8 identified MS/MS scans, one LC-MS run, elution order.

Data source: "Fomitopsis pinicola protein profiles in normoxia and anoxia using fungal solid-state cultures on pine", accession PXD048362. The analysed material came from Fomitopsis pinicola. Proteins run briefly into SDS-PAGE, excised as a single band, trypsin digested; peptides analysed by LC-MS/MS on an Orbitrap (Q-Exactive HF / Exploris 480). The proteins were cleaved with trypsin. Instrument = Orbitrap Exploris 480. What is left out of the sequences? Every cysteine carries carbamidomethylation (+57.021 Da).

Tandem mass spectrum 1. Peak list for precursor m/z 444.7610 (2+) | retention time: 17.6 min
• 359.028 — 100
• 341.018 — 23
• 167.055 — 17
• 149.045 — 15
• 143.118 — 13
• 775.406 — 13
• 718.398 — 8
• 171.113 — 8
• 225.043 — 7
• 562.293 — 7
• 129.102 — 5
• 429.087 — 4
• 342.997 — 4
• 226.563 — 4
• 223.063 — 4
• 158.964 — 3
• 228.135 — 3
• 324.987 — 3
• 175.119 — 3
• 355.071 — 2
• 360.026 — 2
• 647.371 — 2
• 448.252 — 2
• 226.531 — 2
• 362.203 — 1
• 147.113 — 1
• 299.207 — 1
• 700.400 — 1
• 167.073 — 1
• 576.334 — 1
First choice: AVAATLNTK
Confidence: high, 90%
Alternative assignments: nothing close
Molecular formula: C38H69N11O13
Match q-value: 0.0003
Marked peaks: 143.118 is a2; 171.113 is b2; 129.102 is y1-H2O; 647.371 is y6; 362.203 is y3; 147.113 is y1; 700.400 is y7-H2O; 576.334 is y5

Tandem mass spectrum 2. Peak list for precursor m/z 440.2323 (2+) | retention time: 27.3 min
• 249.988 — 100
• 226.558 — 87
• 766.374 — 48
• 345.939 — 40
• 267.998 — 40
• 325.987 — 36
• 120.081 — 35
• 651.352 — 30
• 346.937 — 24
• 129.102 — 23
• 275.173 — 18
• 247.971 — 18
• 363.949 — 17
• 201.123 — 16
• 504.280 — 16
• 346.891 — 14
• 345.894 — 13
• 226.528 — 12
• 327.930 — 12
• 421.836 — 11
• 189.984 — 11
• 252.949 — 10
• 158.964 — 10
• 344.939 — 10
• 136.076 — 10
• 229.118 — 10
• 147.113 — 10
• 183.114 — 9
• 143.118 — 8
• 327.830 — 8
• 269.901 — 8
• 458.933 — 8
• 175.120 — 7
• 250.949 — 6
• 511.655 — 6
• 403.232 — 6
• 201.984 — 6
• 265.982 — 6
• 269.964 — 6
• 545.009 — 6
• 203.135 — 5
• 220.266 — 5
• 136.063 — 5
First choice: IDFTQGAK
Confidence: very high, 99%
Alternative assignments: nothing close
Molecular formula: C39H62N10O13
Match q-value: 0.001
Marked peaks: 766.374 is y7; 120.081 is immonium F; 651.352 is y6; 129.102 is y1-H2O; 275.173 is y3; 201.123 is a2; 504.280 is y5; 229.118 is b2; 147.113 is y1; 403.232 is y4

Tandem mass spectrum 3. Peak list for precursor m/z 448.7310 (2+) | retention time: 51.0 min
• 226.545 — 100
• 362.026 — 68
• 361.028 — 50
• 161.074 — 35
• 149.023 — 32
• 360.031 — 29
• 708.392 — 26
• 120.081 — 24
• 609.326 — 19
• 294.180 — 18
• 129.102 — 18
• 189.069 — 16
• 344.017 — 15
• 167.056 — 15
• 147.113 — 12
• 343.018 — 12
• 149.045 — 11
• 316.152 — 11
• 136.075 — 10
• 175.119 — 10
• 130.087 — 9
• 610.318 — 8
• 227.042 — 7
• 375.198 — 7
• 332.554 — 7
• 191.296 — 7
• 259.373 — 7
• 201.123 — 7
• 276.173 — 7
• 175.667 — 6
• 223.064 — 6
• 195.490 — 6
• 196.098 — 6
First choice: GMVTDVFK
Confidence: very high, 99%
Alternative assignments: nothing close
Molecular formula: C40H65N9O12S
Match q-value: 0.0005
Marked peaks: 161.074 is a2; 708.392 is y6; 120.081 is immonium F; 609.326 is y5; 294.180 is y2; 129.102 is y1-H2O; 189.069 is b2; 147.113 is y1; 316.152 is int VTD; 130.087 is y1-NH3; 276.173 is y2-H2O

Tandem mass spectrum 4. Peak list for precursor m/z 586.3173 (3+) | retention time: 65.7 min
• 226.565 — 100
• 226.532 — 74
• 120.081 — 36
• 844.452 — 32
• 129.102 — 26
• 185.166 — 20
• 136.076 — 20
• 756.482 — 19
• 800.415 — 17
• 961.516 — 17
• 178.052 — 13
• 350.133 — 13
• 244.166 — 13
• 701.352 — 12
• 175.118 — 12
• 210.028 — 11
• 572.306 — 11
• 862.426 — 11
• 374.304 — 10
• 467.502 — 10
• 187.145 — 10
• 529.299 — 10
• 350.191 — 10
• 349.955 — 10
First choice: ARIYPWGIVEVDNPK
Confidence: high, 90%
Alternative assignments: nothing close
Molecular formula: C82H125N21O22
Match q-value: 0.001
Marked peaks: 844.452 is b7; 129.102 is y1-H2O; 136.076 is immonium Y; 800.415 is y7; 244.166 is y2; 701.352 is y6; 572.306 is y5

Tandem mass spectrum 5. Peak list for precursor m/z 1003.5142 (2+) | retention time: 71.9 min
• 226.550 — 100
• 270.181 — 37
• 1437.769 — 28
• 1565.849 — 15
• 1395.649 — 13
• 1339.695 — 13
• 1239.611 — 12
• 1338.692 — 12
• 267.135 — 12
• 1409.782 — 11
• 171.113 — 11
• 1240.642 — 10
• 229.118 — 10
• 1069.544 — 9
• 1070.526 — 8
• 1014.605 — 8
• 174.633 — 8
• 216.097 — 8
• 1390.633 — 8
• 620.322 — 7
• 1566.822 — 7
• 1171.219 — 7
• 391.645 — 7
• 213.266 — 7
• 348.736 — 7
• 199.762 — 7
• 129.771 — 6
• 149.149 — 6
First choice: GLVVEINENRDVVQSSTF
Confidence: high, 90%
Alternative assignments: nothing close
Molecular formula: C86H140N24O31
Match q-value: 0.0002
Marked peaks: 270.181 is b3; 1437.769 is b13; 1565.849 is b14; 1395.649 is y12; 1339.695 is b12 isotope; 1239.611 is b11; 1338.692 is b12; 267.135 is y2; 1409.782 is a13; 171.113 is b2; 620.322 is b11++

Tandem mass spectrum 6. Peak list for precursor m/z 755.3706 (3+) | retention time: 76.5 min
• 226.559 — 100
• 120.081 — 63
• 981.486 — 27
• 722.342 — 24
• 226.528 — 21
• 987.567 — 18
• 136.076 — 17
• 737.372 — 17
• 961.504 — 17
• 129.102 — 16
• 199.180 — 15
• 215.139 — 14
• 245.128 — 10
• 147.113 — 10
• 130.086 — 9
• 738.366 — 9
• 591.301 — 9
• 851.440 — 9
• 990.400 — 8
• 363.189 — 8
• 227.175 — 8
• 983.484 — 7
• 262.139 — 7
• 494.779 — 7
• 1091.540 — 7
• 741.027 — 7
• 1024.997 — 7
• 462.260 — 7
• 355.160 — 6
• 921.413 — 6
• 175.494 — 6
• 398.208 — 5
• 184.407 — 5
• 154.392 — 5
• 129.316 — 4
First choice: ILQHMIDSQSEFIMEVTDK
Confidence: high, 90%
Alternative assignments: nothing close
Molecular formula: C98H158N24O33S2
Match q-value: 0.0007
Marked peaks: 120.081 is immonium F; 722.342 is y6; 129.102 is y1-H2O; 199.180 is a2; 147.113 is y1; 130.086 is y1-NH3; 591.301 is y5; 851.440 is b7; 363.189 is y3; 227.175 is b2; 262.139 is y2; 462.260 is y4

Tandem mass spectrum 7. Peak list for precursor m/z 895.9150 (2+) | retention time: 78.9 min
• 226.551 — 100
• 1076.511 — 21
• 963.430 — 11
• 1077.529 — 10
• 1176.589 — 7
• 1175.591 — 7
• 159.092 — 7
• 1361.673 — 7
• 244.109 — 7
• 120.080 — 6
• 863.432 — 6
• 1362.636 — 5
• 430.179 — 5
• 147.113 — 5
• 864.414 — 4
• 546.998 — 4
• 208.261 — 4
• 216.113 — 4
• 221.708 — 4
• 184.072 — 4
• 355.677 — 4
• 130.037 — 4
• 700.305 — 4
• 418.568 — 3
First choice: GWGEWVIDDQEEVTK
Confidence: high, 90%
Alternative assignments: nothing close
Molecular formula: C80H115N19O28
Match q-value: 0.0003
Marked peaks: 1076.511 is y9; 963.430 is y8; 1176.589 is y10 isotope; 1175.591 is y10; 159.092 is immonium W; 1361.673 is y11; 244.109 is b2; 430.179 is b4; 147.113 is y1; 216.113 is a2

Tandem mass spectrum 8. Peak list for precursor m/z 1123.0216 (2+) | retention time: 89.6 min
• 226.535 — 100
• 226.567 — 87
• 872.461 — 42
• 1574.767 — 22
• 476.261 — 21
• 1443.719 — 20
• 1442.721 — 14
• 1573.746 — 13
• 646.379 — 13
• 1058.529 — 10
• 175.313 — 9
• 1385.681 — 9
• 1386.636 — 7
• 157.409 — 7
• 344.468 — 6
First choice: AAEEDGVMGGGNVWPEGLPGFR
Confidence: high, 90%
Alternative assignments: nothing close
Molecular formula: C98H145N27O32S
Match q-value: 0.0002
Marked peaks: 872.461 is y8; 476.261 is y4; 1443.719 is y14 isotope; 1442.721 is y14; 1573.746 is y15; 646.379 is y6; 1058.529 is y9; 1385.681 is y13